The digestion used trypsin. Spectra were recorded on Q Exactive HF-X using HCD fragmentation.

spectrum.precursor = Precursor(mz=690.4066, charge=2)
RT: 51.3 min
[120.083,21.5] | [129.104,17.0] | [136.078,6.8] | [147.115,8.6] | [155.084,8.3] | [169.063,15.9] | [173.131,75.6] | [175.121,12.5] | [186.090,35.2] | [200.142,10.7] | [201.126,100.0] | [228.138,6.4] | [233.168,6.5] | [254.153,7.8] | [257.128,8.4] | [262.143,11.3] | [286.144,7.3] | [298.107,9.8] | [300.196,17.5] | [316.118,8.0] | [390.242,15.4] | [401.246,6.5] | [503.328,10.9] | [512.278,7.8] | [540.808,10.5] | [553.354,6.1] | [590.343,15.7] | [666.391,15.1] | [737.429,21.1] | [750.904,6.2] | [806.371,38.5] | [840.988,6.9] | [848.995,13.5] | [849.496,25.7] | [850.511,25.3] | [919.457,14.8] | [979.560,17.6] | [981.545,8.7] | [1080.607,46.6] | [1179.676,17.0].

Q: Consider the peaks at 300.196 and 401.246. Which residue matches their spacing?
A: That is a gap of 101.050, so it matches threonine (T) (residue mass 101.048).

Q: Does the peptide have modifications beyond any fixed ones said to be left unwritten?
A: Modifications to report: none.

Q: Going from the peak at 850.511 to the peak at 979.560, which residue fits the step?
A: The two peaks differ by 129.049; this matches glutamate (E), residue mass 129.043.

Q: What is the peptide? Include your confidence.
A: SLVTELAYLKDK [0.90]

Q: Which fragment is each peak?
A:
* 201.126 = b(2)
* 173.131 = a(2)
* 1080.607 = y(9)
* 850.511 = y(7)
* 737.429 = y(6)
* 979.560 = y(8)
* 300.196 = b(3)
* 1179.676 = y(10)
* 129.104 = y(1)-18
* 590.343 = y(10)^2
* 390.242 = y(3)
* 666.391 = y(5)
* 262.143 = y(2)
* 503.328 = y(4)
* 540.808 = y(9)^2
* 147.115 = y(1)
* 512.278 = b(5)-18
* 136.078 = imm(Y)
* 401.246 = b(4)

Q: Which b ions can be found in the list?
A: b2, b3 and b4.

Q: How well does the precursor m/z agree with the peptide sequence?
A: Compared with the calculated m/z (690.3927), the error amounts to +20.2 ppm.

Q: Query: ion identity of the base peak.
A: That's b(2) at m/z 201.126, in other words the first 2 residues (SL), charge 1+.